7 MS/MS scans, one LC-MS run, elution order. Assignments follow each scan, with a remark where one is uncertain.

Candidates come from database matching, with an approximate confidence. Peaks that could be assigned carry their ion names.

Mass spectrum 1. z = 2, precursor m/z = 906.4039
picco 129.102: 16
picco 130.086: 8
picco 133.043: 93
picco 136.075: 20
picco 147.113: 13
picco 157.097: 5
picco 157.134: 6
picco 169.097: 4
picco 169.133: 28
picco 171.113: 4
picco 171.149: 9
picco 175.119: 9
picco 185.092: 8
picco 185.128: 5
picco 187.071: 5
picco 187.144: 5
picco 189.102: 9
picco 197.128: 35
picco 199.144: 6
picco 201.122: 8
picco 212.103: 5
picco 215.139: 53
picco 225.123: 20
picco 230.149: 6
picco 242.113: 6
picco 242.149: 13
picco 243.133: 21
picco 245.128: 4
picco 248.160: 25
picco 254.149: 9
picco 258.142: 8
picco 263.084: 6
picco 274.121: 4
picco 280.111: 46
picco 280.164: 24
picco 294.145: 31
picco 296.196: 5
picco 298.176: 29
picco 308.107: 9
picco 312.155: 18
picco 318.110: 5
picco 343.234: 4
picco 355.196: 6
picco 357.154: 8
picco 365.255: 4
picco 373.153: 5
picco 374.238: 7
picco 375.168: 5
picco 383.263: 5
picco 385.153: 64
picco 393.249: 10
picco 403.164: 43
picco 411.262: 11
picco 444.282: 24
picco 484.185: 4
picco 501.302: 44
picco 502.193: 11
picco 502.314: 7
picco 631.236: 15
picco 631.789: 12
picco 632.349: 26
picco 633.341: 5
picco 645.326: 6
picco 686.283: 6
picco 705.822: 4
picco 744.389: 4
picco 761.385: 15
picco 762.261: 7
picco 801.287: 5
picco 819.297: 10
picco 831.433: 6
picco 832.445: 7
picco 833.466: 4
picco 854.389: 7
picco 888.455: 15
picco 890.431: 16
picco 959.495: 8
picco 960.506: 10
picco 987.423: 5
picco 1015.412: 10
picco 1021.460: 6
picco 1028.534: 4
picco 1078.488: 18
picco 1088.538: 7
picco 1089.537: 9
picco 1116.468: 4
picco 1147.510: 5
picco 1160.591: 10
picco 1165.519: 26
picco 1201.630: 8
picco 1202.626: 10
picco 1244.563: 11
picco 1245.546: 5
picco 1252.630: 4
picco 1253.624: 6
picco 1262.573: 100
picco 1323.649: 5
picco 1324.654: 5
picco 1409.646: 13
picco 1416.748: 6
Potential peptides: no reliable match

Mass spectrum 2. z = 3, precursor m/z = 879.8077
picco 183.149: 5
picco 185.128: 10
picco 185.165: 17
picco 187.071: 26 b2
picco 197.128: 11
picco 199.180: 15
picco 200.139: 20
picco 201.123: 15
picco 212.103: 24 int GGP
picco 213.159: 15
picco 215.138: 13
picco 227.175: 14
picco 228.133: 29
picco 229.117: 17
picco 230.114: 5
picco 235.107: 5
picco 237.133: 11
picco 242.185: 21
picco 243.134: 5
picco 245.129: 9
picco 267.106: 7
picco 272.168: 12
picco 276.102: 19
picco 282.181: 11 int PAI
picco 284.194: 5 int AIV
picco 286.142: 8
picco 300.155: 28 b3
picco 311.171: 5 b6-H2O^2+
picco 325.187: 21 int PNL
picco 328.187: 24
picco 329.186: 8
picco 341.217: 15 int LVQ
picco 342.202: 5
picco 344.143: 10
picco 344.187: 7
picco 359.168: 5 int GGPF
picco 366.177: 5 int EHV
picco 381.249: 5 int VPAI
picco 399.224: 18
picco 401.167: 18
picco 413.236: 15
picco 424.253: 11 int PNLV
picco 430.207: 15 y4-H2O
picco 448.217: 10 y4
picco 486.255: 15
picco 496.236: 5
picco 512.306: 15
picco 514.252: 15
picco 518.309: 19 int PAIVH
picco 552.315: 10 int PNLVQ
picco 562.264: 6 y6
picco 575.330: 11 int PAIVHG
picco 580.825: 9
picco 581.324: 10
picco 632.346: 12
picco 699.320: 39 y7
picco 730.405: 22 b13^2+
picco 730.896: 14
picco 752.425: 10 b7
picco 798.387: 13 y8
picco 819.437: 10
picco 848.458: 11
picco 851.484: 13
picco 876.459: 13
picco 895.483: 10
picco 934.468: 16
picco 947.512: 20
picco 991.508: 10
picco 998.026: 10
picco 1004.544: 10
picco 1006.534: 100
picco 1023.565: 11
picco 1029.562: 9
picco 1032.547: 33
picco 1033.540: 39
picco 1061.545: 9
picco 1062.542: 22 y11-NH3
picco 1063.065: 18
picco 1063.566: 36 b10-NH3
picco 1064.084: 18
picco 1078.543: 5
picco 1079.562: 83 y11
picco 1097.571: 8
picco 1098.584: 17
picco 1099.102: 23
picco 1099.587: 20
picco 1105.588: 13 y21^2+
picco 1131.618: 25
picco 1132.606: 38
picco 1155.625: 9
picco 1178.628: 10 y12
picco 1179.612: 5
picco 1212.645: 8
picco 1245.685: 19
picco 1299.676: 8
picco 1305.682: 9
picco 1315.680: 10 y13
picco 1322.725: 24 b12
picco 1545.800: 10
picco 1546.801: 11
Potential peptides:
- DALKPNLVQTLEHVPAIVHGGPFAN (high)
Theoretical neutral mass: 2636.4075 Da
Intensity explained: 33%
Specificity: one end was not made by the enzyme

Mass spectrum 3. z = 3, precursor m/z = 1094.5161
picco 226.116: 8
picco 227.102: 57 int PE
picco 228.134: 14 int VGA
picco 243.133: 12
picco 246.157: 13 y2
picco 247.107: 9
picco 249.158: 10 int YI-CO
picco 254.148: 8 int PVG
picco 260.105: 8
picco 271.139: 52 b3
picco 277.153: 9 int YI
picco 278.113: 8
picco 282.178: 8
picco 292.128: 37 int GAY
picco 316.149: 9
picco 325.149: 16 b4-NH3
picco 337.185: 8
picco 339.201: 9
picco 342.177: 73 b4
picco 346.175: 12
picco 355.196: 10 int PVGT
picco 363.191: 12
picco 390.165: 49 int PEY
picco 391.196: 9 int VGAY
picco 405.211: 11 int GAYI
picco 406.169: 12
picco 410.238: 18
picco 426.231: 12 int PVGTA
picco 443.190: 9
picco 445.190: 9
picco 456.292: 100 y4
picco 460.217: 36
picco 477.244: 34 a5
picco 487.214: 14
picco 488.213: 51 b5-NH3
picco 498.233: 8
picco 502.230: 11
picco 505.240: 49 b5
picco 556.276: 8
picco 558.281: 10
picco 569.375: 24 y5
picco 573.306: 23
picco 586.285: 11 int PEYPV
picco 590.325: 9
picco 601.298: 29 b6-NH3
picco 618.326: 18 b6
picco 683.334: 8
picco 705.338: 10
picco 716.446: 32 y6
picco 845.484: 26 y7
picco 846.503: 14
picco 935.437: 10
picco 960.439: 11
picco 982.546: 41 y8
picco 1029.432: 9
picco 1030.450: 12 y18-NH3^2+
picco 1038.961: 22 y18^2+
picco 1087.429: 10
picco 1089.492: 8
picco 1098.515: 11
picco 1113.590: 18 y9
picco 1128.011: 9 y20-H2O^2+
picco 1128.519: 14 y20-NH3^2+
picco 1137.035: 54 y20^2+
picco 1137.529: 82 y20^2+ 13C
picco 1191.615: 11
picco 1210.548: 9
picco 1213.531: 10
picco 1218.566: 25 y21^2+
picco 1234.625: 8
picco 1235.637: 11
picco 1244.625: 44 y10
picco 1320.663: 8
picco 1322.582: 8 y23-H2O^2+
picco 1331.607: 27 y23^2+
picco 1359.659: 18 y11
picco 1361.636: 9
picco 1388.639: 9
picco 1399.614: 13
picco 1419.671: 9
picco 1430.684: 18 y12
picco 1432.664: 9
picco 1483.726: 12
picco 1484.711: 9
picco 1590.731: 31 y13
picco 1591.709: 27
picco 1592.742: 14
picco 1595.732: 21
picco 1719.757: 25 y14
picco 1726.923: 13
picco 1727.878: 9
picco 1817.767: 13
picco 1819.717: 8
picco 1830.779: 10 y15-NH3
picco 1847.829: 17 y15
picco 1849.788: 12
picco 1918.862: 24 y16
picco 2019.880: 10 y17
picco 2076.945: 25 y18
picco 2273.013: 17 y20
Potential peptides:
- NVGAYIPEYPVGTAQEC(cam)ADMMHEFLPIAR selected as M+2 (high)
Theoretical neutral mass: 3278.5199 Da
Intensity explained: 68%

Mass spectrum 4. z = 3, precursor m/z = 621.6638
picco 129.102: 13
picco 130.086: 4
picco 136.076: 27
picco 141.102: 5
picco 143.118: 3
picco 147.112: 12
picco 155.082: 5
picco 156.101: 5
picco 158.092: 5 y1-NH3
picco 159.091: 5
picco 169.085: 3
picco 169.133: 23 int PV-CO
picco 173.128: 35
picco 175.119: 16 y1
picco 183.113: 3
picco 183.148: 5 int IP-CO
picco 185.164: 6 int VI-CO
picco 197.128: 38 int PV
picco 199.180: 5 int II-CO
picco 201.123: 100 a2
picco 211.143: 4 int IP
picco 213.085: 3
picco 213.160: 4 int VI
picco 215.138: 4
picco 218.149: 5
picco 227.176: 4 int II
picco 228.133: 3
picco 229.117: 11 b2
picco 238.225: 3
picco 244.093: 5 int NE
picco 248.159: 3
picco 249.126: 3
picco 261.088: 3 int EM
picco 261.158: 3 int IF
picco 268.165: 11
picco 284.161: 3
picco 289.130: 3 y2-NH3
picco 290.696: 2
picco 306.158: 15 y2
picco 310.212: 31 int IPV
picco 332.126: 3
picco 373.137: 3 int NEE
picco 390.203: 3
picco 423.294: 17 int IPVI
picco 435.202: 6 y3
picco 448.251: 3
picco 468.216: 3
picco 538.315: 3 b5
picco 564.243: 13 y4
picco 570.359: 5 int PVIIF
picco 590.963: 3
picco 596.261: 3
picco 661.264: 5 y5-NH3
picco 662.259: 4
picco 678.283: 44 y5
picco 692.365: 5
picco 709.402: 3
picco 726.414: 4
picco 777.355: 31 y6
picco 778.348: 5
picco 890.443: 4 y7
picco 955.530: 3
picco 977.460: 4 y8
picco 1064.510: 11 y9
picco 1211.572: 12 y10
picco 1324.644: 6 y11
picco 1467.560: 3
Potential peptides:
- DIPVIIFSSLVNEEMR selected as M+1 (high)
Theoretical neutral mass: 1860.9655 Da
Intensity explained: 69%

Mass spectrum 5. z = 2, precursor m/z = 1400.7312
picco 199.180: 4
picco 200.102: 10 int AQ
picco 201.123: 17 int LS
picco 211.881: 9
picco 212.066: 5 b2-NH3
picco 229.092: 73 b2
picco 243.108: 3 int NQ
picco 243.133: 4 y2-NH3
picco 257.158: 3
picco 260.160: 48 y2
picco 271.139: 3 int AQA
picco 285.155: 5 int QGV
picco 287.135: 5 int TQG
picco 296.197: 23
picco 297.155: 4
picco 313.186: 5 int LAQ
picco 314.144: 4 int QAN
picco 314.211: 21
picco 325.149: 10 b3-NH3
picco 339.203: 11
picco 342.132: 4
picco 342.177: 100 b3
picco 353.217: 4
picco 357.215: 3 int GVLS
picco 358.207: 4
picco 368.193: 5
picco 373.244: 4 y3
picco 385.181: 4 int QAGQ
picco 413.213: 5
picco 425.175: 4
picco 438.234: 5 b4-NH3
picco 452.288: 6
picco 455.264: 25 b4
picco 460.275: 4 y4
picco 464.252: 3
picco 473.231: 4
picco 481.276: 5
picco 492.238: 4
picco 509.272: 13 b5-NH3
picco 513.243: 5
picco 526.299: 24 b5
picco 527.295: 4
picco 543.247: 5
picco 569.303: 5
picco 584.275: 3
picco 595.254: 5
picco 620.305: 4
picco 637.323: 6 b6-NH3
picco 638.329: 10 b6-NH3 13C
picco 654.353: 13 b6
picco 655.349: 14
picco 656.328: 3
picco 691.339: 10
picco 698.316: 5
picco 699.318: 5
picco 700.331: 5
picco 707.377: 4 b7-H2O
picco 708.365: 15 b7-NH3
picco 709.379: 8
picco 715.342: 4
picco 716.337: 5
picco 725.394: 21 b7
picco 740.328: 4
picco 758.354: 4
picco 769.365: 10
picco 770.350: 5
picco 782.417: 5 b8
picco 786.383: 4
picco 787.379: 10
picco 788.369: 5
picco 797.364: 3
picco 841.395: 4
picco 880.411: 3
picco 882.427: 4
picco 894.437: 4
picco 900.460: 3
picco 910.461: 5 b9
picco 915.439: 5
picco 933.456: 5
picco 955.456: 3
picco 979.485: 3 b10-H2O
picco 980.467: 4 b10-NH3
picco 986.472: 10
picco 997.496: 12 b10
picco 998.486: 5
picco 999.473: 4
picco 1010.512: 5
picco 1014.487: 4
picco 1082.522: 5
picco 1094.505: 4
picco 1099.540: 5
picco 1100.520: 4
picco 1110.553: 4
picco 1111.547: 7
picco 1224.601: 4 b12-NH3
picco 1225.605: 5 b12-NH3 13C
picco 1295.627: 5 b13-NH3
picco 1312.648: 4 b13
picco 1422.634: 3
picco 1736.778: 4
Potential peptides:
- NNILAQAGQSMLAQANQSTQGVLSLLQ selected as M+2 (high)
Theoretical neutral mass: 2797.4392 Da
Intensity explained: 58%

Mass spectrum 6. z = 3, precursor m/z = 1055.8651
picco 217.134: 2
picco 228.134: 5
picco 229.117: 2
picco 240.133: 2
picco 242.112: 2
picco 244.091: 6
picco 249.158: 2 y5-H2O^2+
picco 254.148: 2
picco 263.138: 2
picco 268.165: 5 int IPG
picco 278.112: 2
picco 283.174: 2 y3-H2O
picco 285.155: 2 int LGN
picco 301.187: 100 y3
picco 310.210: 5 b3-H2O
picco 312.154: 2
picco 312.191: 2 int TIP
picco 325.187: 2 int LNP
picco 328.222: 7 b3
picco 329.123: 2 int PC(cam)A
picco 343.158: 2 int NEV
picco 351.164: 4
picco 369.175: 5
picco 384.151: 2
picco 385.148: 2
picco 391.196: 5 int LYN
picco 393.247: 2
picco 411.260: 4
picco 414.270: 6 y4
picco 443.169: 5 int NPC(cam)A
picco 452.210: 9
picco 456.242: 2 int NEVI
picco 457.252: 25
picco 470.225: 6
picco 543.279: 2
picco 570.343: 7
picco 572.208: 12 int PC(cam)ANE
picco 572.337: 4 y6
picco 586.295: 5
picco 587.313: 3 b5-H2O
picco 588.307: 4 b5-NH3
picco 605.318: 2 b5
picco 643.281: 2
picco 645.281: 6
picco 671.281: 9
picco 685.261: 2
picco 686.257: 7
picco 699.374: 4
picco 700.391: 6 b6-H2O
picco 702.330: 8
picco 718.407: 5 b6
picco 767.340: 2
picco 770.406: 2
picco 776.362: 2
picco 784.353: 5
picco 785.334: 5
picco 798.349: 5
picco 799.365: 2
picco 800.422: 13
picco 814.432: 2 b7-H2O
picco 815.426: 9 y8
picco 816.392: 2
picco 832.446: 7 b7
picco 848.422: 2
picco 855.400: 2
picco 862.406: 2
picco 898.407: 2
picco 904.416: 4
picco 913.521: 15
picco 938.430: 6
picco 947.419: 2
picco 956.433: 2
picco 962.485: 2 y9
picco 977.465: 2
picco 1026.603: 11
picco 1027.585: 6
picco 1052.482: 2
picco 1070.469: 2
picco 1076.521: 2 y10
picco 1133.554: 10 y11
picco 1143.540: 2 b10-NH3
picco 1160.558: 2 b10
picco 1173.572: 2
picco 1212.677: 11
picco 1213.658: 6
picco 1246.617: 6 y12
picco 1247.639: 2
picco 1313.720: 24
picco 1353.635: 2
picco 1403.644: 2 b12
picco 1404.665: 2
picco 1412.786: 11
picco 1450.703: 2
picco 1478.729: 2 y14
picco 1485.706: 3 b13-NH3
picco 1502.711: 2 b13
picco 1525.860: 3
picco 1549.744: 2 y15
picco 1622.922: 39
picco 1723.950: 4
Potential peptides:
- TILYNLNPC(cam)ANEVIATMLGNFQDGTIPGK selected as M+1 (high)
Theoretical neutral mass: 3163.5682 Da
Intensity explained: 41%

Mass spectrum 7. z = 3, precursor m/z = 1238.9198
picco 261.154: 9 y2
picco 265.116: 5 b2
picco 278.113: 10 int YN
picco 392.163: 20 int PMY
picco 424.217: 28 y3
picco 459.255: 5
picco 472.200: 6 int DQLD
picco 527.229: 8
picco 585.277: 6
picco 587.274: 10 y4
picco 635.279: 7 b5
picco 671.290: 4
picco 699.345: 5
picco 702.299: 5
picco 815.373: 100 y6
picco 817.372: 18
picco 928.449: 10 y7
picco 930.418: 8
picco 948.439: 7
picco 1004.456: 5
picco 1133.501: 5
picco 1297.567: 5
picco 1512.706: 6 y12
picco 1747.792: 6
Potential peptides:
- TYQNQGYQDQLDAATIYNLLENDIIPMYYNK selected as M+2 (very low)
- TYQNQGYQDQLDAATIYN(deam)LLENDIIPMYYNK selected as M+1 (very low)
A deamidated peptide is hard to tell from a heavier isotope of the unmodified one.

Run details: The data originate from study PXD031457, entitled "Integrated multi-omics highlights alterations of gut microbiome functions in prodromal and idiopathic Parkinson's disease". Multi-omics study (metagenomics, metatranscriptomics, metabolomics and metaproteomics) of fecal microbiomes from people with Parkinson's disease, people with idiopathic REM sleep behaviour disorder (a prodrome of Parkinson's disease) and healthy controls. These runs are label-free metaproteomics of stool samples, aimed at functional differences of the gut microbiome between the groups. Conditions of this sample: organism: human gut metagenome; material: feces. Digest: trypsin. The instrument was Q Exactive HF.